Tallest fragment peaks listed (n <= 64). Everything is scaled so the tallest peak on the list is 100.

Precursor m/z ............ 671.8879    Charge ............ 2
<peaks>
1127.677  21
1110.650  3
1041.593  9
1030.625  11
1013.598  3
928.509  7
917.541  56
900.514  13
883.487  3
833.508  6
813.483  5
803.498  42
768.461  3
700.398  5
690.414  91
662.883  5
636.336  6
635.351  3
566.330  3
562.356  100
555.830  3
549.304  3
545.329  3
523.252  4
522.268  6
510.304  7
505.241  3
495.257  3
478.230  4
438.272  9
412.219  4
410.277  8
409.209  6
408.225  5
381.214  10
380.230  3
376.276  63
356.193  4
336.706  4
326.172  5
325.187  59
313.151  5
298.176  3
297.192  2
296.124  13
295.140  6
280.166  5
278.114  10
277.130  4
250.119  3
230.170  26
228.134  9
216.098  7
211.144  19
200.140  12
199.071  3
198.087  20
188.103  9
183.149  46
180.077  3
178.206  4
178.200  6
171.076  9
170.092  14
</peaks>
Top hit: QSPINIQWK[TMT6plex] (almost certain, 99%)
Molecular formula: C59[13C]4H100N15[15N]O16; Mass error: +0.4 ppm; Matched intensity: 83%; Source protein: Carbonic anhydrase 5A, mitochondrial (Ca5a, P23589); Organism: Mus musculus; Precursor neutral mass: 1341.761 Da
Peak identities: 562.356 y2, 690.414 y3, 376.276 y1, 325.187 internal PIN, 917.541 y5, 183.149 internal PI-CO, 803.498 y4, 230.170 whole tag, 1127.677 y7, 198.087 b2-H2O, 211.144 internal PI, 296.124 b3-NH3, 900.514 y5-NH3, 200.140 internal IN-CO, 1030.625 y6, 228.134 internal IN, 438.272 internal PINI, 188.103 a2, 216.098 b2, 409.209 b4-NH3, 295.140 b3-H2O, 522.268 b5-H2O, 636.336 b6-NH3, 313.151 b3, 662.883 precursor-H2O++, 408.225 b4-H2O, 280.166 internal SPI-H2O, 523.252 b5-NH3, 356.193 internal NIQ, 412.219 internal SPIN, 199.071 b2-NH3, 545.329 y2-NH3, 635.351 b6-H2O, 566.330 internal PINIQ, 298.176 internal SPI, 1110.650 y7-NH3, 1013.598 y6-NH3, 555.830 y7-NH3++

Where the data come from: The specimen is from Mus musculus. Sample conditions: run type: fraction series; material: liver; genotype: Hlcs floxed; time: 24 h fasted; tmt mix: eGFP-injected control and iCre-injected Hlcs liver knockout; fraction: 4. The digesting enzyme was trypsin. How were the spectra acquired? On Orbitrap Fusion Lumos, using HCD.